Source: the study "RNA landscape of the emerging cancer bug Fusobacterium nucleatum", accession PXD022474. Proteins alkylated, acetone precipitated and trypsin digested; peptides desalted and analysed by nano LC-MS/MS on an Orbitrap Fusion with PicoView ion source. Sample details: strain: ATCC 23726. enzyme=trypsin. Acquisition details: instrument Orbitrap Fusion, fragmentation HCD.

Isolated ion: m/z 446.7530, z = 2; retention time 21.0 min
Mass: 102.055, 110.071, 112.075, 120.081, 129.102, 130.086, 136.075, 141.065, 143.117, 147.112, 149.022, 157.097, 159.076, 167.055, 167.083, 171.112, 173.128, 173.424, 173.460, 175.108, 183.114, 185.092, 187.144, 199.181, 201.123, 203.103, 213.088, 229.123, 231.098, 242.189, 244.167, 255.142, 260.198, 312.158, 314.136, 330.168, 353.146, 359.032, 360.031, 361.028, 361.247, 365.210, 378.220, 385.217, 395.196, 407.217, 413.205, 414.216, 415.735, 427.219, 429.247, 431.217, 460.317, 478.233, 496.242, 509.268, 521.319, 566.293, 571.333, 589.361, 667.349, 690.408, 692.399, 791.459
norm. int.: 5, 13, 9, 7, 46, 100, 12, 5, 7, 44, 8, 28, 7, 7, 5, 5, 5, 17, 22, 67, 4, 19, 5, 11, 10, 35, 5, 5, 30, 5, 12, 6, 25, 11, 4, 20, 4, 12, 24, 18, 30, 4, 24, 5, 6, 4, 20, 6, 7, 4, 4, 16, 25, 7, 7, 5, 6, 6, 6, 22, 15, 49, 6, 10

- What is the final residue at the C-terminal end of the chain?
  The residue is lysine (K).

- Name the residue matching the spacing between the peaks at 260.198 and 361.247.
  The match is threonine (T): gap 101.049, residue mass 101.048.

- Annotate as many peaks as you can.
  y1+ +K (147.112), y2+ +L (260.198), y3+ +T (361.247), y4+ +V (460.317), y5+ +E (589.361), y6+ +T (690.408), y7+ +T (791.459), b2+ +TT (203.103), y1-H2O+ (129.102), y1-NH3+ (130.086), y2-H2O+ (242.189), b2-H2O+ (185.092), a2+ (175.108), int(VT-CO) (173.128), int(VT-H2O) (183.114), int(VT) (201.123), int(TE-H2O) (213.088), int(TE) (231.098), int(TEV-H2O) (312.158), int(TEV) (330.168), int(TTEV) (431.217), imm(E) (102.055)

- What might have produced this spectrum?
  #1 TTTEVTLK (0.99)